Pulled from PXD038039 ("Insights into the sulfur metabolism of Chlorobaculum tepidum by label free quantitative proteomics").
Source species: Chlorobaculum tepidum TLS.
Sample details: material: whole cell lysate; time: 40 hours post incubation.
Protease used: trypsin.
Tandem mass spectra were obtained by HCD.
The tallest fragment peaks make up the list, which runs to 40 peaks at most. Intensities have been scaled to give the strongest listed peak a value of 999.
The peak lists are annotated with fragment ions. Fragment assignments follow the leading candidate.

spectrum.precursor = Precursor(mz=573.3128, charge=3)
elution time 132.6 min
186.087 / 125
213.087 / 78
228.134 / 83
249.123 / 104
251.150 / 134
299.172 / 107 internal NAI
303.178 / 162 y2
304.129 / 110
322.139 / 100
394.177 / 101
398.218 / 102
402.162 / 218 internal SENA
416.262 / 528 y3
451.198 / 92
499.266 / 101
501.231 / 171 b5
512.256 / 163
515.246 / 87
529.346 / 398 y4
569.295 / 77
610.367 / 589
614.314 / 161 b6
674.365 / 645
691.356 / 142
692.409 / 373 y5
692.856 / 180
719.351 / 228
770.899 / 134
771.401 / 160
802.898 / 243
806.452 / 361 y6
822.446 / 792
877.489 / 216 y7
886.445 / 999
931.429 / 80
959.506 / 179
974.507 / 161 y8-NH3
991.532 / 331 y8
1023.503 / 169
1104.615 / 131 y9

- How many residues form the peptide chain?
  Its length is 15 residues.

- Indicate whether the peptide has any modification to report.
  None to report.

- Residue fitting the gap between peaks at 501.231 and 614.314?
  The spacing comes out at 113.083. That corresponds to leucine or isoleucine (L/I), residue mass 113.084.

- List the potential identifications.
  1. VSENAIINANYLLQR (very strong, 99%)

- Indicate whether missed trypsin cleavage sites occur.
  Zero.

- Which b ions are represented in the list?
  b5 and b6.

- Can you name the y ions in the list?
  y2, y3, y4, y5, y6, y7, y8 and y9.

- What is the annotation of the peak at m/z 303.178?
  m/z 303.178 is y2: the last 2 residues (QR), charge 1+.